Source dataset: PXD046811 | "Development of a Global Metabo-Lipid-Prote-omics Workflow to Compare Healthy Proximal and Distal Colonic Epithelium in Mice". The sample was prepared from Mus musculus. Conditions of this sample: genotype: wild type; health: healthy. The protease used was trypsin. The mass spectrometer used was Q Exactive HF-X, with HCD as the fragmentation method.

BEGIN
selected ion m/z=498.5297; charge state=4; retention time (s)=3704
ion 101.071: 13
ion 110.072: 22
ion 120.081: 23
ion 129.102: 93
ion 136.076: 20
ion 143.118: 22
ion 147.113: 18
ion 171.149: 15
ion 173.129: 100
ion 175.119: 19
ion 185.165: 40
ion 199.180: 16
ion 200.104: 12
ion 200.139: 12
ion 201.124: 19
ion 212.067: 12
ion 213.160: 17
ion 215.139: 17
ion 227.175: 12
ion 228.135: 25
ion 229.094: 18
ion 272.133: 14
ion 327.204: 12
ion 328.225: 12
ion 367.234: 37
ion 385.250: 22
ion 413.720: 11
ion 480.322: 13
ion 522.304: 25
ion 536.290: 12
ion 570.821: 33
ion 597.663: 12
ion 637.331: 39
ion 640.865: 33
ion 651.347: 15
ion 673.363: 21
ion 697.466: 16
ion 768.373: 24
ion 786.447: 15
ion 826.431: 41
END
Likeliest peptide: TVAIHTLDPEKLGQGGVQK 0.90
Modified residues: none
Elemental formula: C87H147N25O28
Theoretical neutral mass: 1990.0847 Da
Precursor error: +2.5 ppm
Bond coverage: 7 of 18
Protein: Complement C3 (C3, P01027)
Protein positions: 941-959
Organism: Mus musculus
Neutral mass: 1990.090 Da
Labelled peaks: 101.071: immonium Q | 110.072: immonium H | 129.102: y1-H2O+ | 147.113: y1+ | 173.129: a2+ | 201.124: b2+ | 367.234: b4-H2O+ | 522.304: b5+ | 536.290: y15+++ | 570.821: y11++ | 597.663: y17+++ | 673.363: y7+ | 786.447: y8+